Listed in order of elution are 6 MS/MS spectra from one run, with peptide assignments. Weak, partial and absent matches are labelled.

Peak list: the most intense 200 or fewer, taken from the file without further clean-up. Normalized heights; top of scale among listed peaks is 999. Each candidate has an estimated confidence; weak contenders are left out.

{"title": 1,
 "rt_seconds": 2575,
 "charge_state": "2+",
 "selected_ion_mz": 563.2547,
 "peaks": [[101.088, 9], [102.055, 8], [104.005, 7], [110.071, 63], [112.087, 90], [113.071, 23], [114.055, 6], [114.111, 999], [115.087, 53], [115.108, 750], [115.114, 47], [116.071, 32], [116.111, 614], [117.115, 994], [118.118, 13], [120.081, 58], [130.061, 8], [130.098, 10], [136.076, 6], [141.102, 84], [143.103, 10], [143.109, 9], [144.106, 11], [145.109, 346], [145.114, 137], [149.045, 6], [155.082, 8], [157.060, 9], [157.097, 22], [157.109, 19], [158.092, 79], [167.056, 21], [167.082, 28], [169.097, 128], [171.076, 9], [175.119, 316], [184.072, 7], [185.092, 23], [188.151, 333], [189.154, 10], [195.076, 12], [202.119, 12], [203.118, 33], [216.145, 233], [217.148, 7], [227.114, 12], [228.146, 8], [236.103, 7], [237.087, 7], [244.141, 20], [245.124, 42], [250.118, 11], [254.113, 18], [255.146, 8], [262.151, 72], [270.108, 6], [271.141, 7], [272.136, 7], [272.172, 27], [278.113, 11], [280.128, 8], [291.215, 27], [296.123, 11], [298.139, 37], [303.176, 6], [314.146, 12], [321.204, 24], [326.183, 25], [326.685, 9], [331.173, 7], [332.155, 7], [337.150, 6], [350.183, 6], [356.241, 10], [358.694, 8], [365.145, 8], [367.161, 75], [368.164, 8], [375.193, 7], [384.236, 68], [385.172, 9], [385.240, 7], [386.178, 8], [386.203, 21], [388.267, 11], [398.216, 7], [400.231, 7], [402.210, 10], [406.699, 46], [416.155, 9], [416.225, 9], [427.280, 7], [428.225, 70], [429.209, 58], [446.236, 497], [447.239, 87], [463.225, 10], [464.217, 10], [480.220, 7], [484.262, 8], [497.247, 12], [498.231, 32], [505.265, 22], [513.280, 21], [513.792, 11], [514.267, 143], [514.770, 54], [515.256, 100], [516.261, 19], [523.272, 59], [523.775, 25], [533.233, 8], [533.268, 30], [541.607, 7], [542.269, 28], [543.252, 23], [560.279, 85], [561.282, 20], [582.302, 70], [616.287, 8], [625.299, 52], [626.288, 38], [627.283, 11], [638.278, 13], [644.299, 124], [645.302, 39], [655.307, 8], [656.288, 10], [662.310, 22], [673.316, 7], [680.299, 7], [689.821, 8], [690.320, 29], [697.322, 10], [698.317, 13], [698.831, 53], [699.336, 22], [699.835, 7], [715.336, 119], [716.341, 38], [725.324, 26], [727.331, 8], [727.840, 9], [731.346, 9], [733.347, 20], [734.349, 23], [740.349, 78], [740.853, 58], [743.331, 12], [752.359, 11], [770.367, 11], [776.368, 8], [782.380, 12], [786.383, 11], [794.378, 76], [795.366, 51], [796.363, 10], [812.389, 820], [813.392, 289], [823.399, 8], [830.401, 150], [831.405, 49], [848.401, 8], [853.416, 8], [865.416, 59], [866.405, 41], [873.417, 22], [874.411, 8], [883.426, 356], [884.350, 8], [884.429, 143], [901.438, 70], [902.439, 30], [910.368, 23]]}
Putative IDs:
1. (itraq4)-APAES(ph)PSSR (prob. 99%)
Formula: C40[13C]3H73N13[15N]O19P
Calculated monoisotopic mass: 1124.4985 Da
Error: -3.2 ppm
Protein's organism: Mus musculus
Marked peaks: 102.055 imm E, 112.087 imm R-NH3, 114.111 tag reporter, 115.108 tag reporter, 115.114 tag reporter, 116.111 tag reporter, 117.115 tag reporter, 118.118 tag reporter 13C, 141.102 int PA-CO, 145.109 intact tag, 157.097 int PS-CO, 157.109 y1-H2O, 158.092 y1-NH3, 167.082 int PS-H2O, 169.097 int PA, 175.119 y1, 185.092 int PS, 188.151 a1, 189.154 a1 13C, 216.145 b1, 217.148 b1 13C, 244.141 y2-H2O, 245.124 y2-NH3, 262.151 y2, 280.128 int PAE-H2O, 298.139 int PAE, 331.173 y3-H2O, 332.155 y3-NH3, 356.241 a3, 384.236 b3, 385.240 b3 13C, 406.699 y8-H3PO4^2, 428.225 y4-H2O, 429.209 y4-NH3, 446.236 y4, 447.239 y4 13C, 513.280 b4, 514.267 p-H3PO4^2, 514.770 p-H3PO4^2 13C, 515.256 y5-H3PO4, 516.261 y5-H3PO4 13C, 582.302 b5-H3PO4, 644.299 y6-H3PO4, 645.302 y6-H3PO4 13C, 715.336 y7-H3PO4, 716.341 y7-H3PO4 13C, 812.389 y8-H3PO4, 813.392 y8-H3PO4 13C, 853.416 b8-H3PO4, 910.368 y8

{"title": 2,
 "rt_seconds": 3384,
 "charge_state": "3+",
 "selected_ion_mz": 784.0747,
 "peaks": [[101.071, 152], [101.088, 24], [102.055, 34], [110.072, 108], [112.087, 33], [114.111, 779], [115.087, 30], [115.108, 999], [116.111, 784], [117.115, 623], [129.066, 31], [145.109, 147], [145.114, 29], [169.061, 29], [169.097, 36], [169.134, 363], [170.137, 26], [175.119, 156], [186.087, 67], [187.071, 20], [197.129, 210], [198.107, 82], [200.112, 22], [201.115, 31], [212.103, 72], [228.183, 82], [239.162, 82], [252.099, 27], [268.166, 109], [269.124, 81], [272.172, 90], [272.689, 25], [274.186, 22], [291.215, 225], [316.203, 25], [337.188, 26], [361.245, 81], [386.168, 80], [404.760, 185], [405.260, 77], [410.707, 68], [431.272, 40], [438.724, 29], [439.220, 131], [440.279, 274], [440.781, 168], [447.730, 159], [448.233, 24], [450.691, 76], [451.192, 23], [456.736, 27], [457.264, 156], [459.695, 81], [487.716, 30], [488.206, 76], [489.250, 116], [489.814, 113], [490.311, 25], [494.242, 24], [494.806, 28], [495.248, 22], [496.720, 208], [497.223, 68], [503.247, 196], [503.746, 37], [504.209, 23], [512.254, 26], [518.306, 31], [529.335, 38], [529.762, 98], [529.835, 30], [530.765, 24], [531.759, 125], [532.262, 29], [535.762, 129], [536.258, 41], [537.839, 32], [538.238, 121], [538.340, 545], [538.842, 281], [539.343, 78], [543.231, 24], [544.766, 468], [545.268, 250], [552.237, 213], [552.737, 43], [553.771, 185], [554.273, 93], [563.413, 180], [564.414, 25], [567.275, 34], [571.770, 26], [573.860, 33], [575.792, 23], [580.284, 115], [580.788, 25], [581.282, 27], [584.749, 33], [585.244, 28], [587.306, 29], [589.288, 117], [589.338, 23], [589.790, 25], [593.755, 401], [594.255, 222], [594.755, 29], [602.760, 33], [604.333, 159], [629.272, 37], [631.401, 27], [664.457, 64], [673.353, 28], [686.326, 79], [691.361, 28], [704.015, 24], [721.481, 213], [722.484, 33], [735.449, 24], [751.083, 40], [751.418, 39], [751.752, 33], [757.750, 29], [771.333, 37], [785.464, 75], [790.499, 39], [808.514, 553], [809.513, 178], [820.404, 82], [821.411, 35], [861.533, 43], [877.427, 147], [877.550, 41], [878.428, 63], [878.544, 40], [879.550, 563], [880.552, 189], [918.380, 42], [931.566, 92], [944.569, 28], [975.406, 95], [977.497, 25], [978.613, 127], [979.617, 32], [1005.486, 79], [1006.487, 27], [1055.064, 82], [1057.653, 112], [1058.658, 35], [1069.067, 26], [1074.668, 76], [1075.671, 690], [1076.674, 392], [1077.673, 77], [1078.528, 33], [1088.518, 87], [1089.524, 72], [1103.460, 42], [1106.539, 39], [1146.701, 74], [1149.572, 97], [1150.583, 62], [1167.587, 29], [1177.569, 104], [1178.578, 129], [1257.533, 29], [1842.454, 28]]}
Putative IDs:
1. (itraq4)-RSS(ph)FSEGQTAPVASGTK(itraq4)K(itraq4) (prob. 50%)
2. (itraq4)-RS(ph)SFSEGQTAPVASGTK(itraq4)K(itraq4) (prob. 40%)
3. (itraq4)-RSSFS(ph)EGQTAPVASGTK(itraq4)K(itraq4) (prob. 5%)
Positional isomers that this scan does not fully resolve.
Protein's organism: Mus musculus
Marked peaks (best match): 101.071 imm Q, 102.055 imm E, 112.087 imm R-NH3, 114.111 tag reporter, 115.108 tag reporter, 116.111 tag reporter, 117.115 tag reporter, 145.109 intact tag, 169.061 int EG-H2O, 169.097 int AP, 169.134 int PV-CO, 170.137 int PV-CO 13C, 186.087 int GQ, 187.071 int EG, 197.129 int PV, 268.166 int APV, 274.186 y1-NH3, 291.215 y1, 361.245 y4^2, 386.168 b5-H2O^2, 404.760 y5^2, 405.260 y5^2 13C, 410.707 b6-H3PO4^2, 431.272 y6-H2O^2, 439.220 b7-H3PO4^2, 440.279 y6^2, 440.781 y6^2 13C, 450.691 b6-H2O^2, 451.192 b6-H2O^2 13C, 457.264 b3-H3PO4, 459.695 b6^2, 488.206 b7^2, 489.814 y7^2, 490.311 y7^2 13C, 503.247 b8-H3PO4^2, 503.746 b8-H3PO4^2 13C, 518.306 int SGTK(itraq4), 529.335 y8-H2O^2, 529.835 y8-H2O^2 13C, 538.340 y8^2, 538.842 y8^2 13C, 539.343 y8^2 13C2, 543.231 b8-H2O^2, 552.237 b8^2, 552.737 b8^2 13C, 553.771 b9-H3PO4^2, 554.273 b9-H3PO4^2 13C, 563.413 y2, 564.414 y2 13C, 573.860 y9^2, 589.288 b10-H3PO4^2, 589.790 b10-H3PO4^2 13C, 593.755 b9-H2O^2, 594.255 b9-H2O^2 13C, 594.755 b9-H2O^2 13C2, 602.760 b9^2, 604.333 b4-H3PO4, 629.272 b10-H2O^2, 664.457 y3, 691.361 b5-H3PO4, 721.481 y4, 722.484 y4 13C, 771.333 b5-H2O, 790.499 y5-H2O, 808.514 y5, 809.513 y5 13C, 820.404 b6-H3PO4, 821.411 b6-H3PO4 13C, 861.533 y6-H2O, 877.427 b7-H3PO4, 878.428 b7-H3PO4 13C, 879.550 y6, 880.552 y6 13C, 918.380 b6, 975.406 b7, 978.613 y7, 979.617 y7 13C, 1005.486 b8-H3PO4, 1006.487 b8-H3PO4 13C, 1057.653 y8-H2O, 1058.658 y8-H2O 13C, 1075.671 y8, 1076.674 y8 13C, 1077.673 y8 13C2, 1103.460 b8, 1106.539 b9-H3PO4, 1146.701 y9, 1177.569 b10-H3PO4, 1178.578 b10-H3PO4 13C, 1257.533 b10-H2O

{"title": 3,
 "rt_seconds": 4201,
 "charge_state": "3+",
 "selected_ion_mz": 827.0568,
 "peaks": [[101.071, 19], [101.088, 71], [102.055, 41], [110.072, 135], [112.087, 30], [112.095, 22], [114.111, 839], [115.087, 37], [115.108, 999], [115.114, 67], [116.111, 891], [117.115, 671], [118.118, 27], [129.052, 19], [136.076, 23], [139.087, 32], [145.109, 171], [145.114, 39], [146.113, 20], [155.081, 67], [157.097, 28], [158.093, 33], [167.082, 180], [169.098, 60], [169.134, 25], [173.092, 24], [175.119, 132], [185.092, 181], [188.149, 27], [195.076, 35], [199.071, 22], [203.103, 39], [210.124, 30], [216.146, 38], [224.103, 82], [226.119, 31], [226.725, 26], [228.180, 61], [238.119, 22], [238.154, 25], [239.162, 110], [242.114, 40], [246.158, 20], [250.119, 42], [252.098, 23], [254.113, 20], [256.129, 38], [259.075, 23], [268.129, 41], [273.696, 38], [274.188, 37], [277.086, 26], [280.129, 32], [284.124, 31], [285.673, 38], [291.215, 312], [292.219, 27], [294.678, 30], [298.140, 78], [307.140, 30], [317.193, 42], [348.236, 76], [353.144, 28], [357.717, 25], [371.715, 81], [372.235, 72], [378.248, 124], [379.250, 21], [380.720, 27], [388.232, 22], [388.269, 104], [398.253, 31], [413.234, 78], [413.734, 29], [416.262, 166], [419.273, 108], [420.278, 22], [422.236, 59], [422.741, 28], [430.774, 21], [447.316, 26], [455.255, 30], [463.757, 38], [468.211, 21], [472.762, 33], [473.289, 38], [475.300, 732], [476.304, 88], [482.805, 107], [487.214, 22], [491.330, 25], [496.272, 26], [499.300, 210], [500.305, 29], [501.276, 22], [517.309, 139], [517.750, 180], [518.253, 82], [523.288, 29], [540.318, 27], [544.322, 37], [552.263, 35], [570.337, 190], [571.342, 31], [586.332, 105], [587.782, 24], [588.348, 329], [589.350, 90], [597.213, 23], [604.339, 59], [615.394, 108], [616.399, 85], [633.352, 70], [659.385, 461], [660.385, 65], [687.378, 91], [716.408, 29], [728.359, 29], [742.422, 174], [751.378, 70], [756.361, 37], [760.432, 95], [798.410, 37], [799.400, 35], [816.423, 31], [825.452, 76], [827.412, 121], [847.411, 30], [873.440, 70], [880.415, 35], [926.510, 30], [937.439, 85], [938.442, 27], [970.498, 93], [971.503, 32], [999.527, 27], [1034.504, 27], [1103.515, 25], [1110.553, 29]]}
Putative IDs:
1. (itraq4)-ATVTAATT(ph)TTGSASPGEM(ox)EPSK(itraq4) (prob. 60%)
2. (itraq4)-ATVTAATTT(ph)TGSASPGEM(ox)EPSK(itraq4) (prob. 20%)
3. (itraq4)-ATVTAATTTTGSAS(ph)PGEM(ox)EPSK(itraq4) (prob. 15%)
Positional isomers that this scan does not fully resolve.
Protein's organism: Mus musculus
Marked peaks (best match): 102.055 imm E, 114.111 tag reporter, 115.108 tag reporter, 115.114 tag reporter, 116.111 tag reporter, 117.115 tag reporter, 118.118 tag reporter 13C, 145.109 intact tag, 146.113 intact tag 13C, 155.081 int PG, 157.097 int SP-CO, 167.082 int SP-H2O, 173.092 int TA, 185.092 int SP, 188.149 a1, 203.103 int TT, 216.146 b1, 224.103 int SPG-H2O, 238.119 int ASP-H2O, 238.154 y3^2, 242.114 int SPG, 256.129 int ASP, 259.075 int EM(ox)-H2O, 274.188 y1-NH3, 277.086 int EM(ox), 284.124 int PGE, 291.215 y1, 292.219 y1 13C, 317.193 b2, 378.248 y2, 379.250 y2 13C, 388.269 a3, 398.253 b3-H2O, 416.262 b3, 475.300 y3, 476.304 y3 13C, 499.300 b4-H2O, 500.305 b4-H2O 13C, 517.309 b4, 517.750 y8^2, 518.253 y8^2 13C, 552.263 y9-H2O^2, 570.337 b5-H2O, 571.342 b5-H2O 13C, 586.332 y4-H2O, 587.782 y10-H2O^2, 588.348 b5, 589.350 b5 13C, 604.339 y4, 659.385 b6, 660.385 b6 13C, 687.378 y5-CH4SO, 742.422 b7-H2O, 751.378 y5, 760.432 b7, 816.423 y6-CH4SO, 873.440 y7-CH4SO, 880.415 y6, 937.439 y7, 938.442 y7 13C, 970.498 y8-CH4SO, 971.503 y8-CH4SO 13C, 1034.504 y8, 1103.515 y9-H2O

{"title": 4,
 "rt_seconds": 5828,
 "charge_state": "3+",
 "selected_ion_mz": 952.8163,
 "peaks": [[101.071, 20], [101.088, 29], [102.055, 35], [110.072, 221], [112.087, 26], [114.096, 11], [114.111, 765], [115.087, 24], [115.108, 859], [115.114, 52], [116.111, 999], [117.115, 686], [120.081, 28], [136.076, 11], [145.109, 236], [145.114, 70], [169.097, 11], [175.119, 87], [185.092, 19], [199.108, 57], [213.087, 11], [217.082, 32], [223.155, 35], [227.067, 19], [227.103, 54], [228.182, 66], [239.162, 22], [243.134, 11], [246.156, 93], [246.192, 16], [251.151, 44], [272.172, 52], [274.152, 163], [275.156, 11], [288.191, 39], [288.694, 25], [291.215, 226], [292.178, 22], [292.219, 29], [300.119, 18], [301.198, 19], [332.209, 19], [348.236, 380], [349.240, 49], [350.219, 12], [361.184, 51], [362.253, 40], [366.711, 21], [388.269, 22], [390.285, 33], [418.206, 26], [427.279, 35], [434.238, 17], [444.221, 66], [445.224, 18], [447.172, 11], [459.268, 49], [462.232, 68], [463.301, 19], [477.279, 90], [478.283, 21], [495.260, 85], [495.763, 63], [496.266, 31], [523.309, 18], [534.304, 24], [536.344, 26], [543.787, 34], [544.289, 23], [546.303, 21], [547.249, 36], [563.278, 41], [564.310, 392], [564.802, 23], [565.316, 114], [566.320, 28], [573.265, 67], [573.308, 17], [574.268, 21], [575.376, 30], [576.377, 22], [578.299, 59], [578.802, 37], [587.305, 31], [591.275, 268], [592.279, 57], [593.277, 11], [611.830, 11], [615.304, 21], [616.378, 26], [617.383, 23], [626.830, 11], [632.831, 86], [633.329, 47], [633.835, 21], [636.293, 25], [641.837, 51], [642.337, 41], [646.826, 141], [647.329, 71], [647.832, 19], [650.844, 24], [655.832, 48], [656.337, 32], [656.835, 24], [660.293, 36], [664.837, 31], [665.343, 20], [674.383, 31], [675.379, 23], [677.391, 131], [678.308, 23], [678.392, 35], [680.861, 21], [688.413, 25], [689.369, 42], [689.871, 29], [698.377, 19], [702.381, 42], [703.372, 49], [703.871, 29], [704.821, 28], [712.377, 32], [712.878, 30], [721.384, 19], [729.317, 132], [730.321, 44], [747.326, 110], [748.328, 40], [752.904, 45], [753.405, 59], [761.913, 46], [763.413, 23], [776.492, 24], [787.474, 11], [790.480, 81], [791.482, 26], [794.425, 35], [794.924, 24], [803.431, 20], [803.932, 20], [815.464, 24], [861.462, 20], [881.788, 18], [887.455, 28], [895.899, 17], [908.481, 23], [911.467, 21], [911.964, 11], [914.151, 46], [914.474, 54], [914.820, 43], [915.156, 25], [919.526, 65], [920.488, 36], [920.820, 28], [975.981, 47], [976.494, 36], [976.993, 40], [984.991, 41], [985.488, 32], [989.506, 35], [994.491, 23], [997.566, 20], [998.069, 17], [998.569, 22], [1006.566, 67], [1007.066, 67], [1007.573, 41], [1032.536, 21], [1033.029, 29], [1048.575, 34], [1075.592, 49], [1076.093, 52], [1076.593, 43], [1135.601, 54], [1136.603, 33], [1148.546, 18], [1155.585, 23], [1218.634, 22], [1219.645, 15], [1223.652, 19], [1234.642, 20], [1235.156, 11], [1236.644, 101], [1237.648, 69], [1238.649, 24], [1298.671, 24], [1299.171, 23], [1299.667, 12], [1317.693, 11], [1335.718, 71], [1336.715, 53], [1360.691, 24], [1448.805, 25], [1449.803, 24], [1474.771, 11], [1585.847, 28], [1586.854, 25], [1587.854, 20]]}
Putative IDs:
1. (itraq4)-ESTESS(ph)PGK(itraq4)HLVTSEELISEGK(itraq4) (prob. 98%)
Formula: C110[13C]9H199N29[15N]3O46P
Calculated monoisotopic mass: 2855.4167 Da
Error: +3.6 ppm
Protein's organism: Mus musculus
Marked peaks: 102.055 imm E, 110.072 imm H, 114.111 tag reporter, 115.108 tag reporter, 115.114 tag reporter, 116.111 tag reporter, 117.115 tag reporter, 145.109 intact tag, 217.082 int ES, 223.155 int HL-CO, 243.134 int EL, 246.156 a1, 251.151 int HL, 274.152 b1, 275.156 b1 13C, 291.215 y1, 292.219 y1 13C, 348.236 y2, 349.240 y2 13C, 350.219 int HLV, 361.184 b2, 427.279 int PGK(itraq4), 434.238 a3, 444.221 b3-H2O, 445.224 b3-H2O 13C, 447.172 int TSEE, 459.268 y3-H2O, 462.232 b3, 477.279 y3, 478.283 y3 13C, 546.303 y4-H2O, 563.278 a4, 564.310 y4, 565.316 y4 13C, 566.320 y4 13C2, 573.265 b4-H2O, 574.268 b4-H2O 13C, 587.305 b9-H3PO4^2, 591.275 b4, 592.279 b4 13C, 593.277 b4 13C2, 636.293 b9^2, 655.832 b10-H3PO4^2, 656.337 b10-H3PO4^2 13C, 656.835 b10-H3PO4^2 13C2, 660.293 b5-H2O, 677.391 y5, 678.308 b5, 678.392 y5 13C, 704.821 b10^2, 712.377 b11-H3PO4^2, 712.878 b11-H3PO4^2 13C, 747.326 b6-H3PO4, 748.328 b6-H3PO4 13C, 761.913 b12-H3PO4^2, 776.492 int PGK(itraq4)HLV, 790.480 y6, 791.482 y6 13C, 919.526 y7, 984.991 b16-H3PO4^2, 985.488 b16-H3PO4^2 13C, 997.566 y16-H2O^2, 998.069 y16-H2O^2 13C, 998.569 y16-H2O^2 13C2, 1006.566 y16^2, 1007.066 y16^2 13C, 1007.573 y16^2 13C2, 1048.575 y8, 1135.601 y9, 1136.603 y9 13C, 1218.634 y10-H2O, 1219.645 y10-H2O 13C, 1236.644 y10, 1237.648 y10 13C, 1238.649 y10 13C2, 1317.693 y11-H2O, 1335.718 y11, 1336.715 y11 13C, 1448.805 y12, 1449.803 y12 13C, 1585.847 y13, 1586.854 y13 13C, 1587.854 y13 13C2

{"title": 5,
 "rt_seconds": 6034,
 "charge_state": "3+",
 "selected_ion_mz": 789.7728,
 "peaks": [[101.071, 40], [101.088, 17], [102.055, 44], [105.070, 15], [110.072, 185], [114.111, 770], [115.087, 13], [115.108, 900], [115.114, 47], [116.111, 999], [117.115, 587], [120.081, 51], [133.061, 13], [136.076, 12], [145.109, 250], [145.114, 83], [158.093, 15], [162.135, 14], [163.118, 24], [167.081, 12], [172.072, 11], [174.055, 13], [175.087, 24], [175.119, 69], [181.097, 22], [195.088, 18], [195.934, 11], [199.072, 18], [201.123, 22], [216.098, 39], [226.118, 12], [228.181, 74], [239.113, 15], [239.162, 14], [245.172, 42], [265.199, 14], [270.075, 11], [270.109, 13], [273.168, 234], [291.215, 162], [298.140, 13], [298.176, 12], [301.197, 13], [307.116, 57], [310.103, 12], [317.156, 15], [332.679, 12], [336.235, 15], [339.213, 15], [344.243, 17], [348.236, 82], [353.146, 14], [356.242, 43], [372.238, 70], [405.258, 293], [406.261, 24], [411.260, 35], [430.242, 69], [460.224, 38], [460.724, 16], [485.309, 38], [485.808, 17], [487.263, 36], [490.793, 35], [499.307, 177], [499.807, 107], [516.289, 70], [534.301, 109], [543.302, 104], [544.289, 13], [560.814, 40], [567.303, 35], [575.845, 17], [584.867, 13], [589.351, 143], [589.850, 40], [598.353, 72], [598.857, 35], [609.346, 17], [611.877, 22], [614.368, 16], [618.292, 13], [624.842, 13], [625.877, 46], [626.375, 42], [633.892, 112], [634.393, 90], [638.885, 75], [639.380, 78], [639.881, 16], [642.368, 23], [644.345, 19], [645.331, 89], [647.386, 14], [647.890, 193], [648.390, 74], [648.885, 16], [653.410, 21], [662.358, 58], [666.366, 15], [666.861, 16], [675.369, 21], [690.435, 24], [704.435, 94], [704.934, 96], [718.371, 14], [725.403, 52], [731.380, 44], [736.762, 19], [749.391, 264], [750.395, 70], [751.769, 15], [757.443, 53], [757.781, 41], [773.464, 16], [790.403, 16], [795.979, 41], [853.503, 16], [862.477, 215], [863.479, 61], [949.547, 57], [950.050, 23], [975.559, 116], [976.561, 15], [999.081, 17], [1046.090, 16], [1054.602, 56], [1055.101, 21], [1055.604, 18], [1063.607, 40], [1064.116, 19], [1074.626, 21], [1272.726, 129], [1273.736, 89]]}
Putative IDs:
1. (itraq4)-QVGNVT(ph)K(itraq4)PTVIISQEGGK(itraq4) (prob. 99%)
Formula: C92[13C]9H176N26[15N]3O33P
Calculated monoisotopic mass: 2366.2936 Da
Error: +1.3 ppm
Protein's organism: Mus musculus
Marked peaks: 101.071 imm Q, 102.055 imm E, 114.111 tag reporter, 115.108 tag reporter, 115.114 tag reporter, 116.111 tag reporter, 117.115 tag reporter, 145.109 intact tag, 172.072 int GN, 201.123 int TV, 216.098 int SQ, 245.172 a1, 273.168 b1, 291.215 y1, 298.176 int PTV, 344.243 a2, 348.236 y2, 372.238 b2, 405.258 y3, 406.261 y3 13C, 411.260 int PTVI, 499.307 b7-H3PO4^2, 499.807 b7-H3PO4^2 13C, 516.289 y4-H2O, 534.301 y4, 543.302 b4, 598.353 b9-H3PO4^2, 598.857 b9-H3PO4^2 13C, 642.368 b5, 644.345 y5-H2O, 645.331 y5-NH3, 647.890 b10-H3PO4^2, 648.390 b10-H3PO4^2 13C, 662.358 y5, 704.435 b11-H3PO4^2, 704.934 b11-H3PO4^2 13C, 725.403 b6-H3PO4, 731.380 y6-H2O, 749.391 y6, 750.395 y6 13C, 862.477 y7, 863.479 y7 13C, 949.547 y16-H3PO4^2, 950.050 y16-H3PO4^2 13C, 975.559 y8, 976.561 y8 13C, 999.081 y17-H3PO4^2, 1074.626 y9, 1272.726 y11, 1273.736 y11 13C

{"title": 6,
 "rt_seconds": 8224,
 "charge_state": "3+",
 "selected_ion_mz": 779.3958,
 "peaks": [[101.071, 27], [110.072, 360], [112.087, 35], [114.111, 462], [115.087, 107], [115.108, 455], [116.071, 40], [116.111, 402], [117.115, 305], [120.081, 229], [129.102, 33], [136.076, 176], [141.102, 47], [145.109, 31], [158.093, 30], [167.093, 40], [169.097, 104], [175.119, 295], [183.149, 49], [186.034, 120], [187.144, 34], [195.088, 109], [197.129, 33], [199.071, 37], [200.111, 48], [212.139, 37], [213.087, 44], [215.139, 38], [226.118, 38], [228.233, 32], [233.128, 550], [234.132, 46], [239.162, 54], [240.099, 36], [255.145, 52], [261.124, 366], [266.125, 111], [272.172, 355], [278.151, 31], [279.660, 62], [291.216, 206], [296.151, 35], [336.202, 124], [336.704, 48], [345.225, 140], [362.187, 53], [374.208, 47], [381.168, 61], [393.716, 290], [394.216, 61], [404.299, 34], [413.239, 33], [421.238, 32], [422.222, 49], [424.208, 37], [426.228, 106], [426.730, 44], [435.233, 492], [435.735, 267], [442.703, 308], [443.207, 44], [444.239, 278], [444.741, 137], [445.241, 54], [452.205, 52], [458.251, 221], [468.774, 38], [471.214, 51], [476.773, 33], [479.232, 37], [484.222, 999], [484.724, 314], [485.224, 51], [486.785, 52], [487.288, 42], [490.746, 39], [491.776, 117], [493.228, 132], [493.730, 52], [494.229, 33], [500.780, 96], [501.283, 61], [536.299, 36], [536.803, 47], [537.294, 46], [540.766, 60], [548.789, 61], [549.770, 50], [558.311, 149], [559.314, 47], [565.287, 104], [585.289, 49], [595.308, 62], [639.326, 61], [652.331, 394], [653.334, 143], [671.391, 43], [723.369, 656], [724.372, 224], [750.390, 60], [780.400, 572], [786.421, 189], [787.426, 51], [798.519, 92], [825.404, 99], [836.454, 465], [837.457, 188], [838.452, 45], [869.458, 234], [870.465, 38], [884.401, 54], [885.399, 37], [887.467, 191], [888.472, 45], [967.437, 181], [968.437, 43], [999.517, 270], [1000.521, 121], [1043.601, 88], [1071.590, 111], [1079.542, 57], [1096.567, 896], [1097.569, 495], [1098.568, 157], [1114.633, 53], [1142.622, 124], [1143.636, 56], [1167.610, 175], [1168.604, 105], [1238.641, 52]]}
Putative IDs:
1. (itraq4)-RTSS(ph)LDTLAAPYLAGHWPR (prob. 45%)
2. (itraq4)-RTS(ph)SLDTLAAPYLAGHWPR (prob. 30%)
3. (itraq4)-RT(ph)SSLDTLAAPYLAGHWPR (prob. 25%)
Positional isomers that this scan does not fully resolve.
Protein's organism: Mus musculus
Marked peaks (best match): 110.072 imm H, 112.087 imm R-NH3, 114.111 tag reporter, 115.108 tag reporter, 116.111 tag reporter, 117.115 tag reporter, 136.076 imm Y, 141.102 int AP-CO, 145.109 intact tag, 158.093 y1-NH3, 167.093 int GH-CO, 169.097 int AP, 175.119 y1, 187.144 int TL-CO, 195.088 int GH, 197.129 int TL-H2O, 215.139 int TL, 233.128 int PY-CO, 234.132 int PY-CO 13C, 255.145 y2-NH3, 261.124 int PY, 266.125 int AGH, 272.172 y2, 279.660 b4-H3PO4^2, 336.202 b5-H3PO4^2, 336.704 b5-H3PO4^2 13C, 362.187 y6^2, 374.208 int PYL, 381.168 int GHW, 393.716 b6-H3PO4^2, 394.216 b6-H3PO4^2 13C, 442.703 b6^2, 443.207 b6^2 13C, 444.239 b7-H3PO4^2, 444.741 b7-H3PO4^2 13C, 445.241 b7-H3PO4^2 13C2, 452.205 int AGHW, 458.251 y3, 484.222 b7-H2O^2, 484.724 b7-H2O^2 13C, 485.224 b7-H2O^2 13C2, 493.228 b7^2, 493.730 b7^2 13C, 494.229 b7^2 13C2, 500.780 b8-H3PO4^2, 501.283 b8-H3PO4^2 13C, 536.299 b9-H3PO4^2, 536.803 b9-H3PO4^2 13C, 540.766 b8-H2O^2, 548.789 y9^2, 549.770 b8^2, 558.311 b4-H3PO4, 559.314 b4-H3PO4 13C, 585.289 b9^2, 595.308 y4, 639.326 int PYLAGH, 652.331 y5, 653.334 y5 13C, 671.391 b5-H3PO4, 723.369 y6, 724.372 y6 13C, 786.421 b6-H3PO4, 787.426 b6-H3PO4 13C, 836.454 y7, 837.457 y7 13C, 838.452 y7 13C2, 884.401 b6, 885.399 b6 13C, 887.467 b7-H3PO4, 888.472 b7-H3PO4 13C, 967.437 b7-H2O, 968.437 b7-H2O 13C, 999.517 y8, 1000.521 y8 13C, 1071.590 b9-H3PO4, 1079.542 y9-NH3, 1096.567 y9, 1097.569 y9 13C, 1098.568 y9 13C2, 1142.622 b10-H3PO4, 1167.610 y10, 1168.604 y10 13C, 1238.641 y11

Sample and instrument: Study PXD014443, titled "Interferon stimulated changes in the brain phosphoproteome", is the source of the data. Source species: Mus musculus. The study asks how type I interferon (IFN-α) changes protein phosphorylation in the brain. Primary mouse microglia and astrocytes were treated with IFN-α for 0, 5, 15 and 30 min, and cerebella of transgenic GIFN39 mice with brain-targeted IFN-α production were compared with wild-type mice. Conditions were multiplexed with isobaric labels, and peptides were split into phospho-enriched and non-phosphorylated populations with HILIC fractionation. Conditions of this sample: material: primary astrocytes; extract: singly phosphorylated peptides; fraction: 2. Digest: trypsin. Spectra from Q Exactive.